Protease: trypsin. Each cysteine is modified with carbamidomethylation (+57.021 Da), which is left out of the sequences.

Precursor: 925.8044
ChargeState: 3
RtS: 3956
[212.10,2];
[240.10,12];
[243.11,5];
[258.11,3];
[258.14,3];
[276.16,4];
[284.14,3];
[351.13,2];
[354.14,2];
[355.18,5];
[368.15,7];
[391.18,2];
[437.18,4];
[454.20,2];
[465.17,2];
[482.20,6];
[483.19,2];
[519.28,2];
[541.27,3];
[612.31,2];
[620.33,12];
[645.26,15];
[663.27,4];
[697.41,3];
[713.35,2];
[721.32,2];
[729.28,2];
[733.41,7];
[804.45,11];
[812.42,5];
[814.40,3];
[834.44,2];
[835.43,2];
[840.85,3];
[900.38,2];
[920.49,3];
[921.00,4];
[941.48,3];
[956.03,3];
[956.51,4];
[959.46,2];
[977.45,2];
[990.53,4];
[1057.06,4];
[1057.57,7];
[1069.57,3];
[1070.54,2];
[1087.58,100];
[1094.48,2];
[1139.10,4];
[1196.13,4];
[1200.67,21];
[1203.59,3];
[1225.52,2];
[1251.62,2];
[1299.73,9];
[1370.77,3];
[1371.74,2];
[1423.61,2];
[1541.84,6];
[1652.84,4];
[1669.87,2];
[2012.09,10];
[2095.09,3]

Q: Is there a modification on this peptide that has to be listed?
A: No reportable modification.

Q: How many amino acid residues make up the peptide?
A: 25 residues.

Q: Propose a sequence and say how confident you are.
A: EQQNYTTAGLQGNAVIPWAITKDEK (prob. 99%)

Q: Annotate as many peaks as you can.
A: [(276.16, "y2"), (391.18, "y3"), (519.28, "y4"), (620.33, "y5"), (733.41, "y6"), (804.45, "y7"), (990.53, "y8"), (1087.58, "y9"), (1200.67, "y10"), (1299.73, "y11"), (1370.77, "y12"), (1541.84, "y14"), (956.03, "y18^2"), (2012.09, "y19"), (1057.06, "y20^2"), (258.11, "b2"), (663.27, "b5"), (258.14, "y2-H2O"), (1069.57, "y9-H2O"), (1070.54, "y9-NH3"), (1652.84, "y15-NH3"), (240.10, "b2-H2O"), (368.15, "b3-H2O"), (482.20, "b4-H2O"), (483.19, "b4-NH3"), (645.26, "b5-H2O"), (243.11, "int. QN"), (284.14, "int. PW"), (355.18, "int. PWA"), (697.41, "int. PWAITK")]

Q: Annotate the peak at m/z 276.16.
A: The ion y2 accounts for m/z 276.16: the last 2 residues (EK), charge 1+.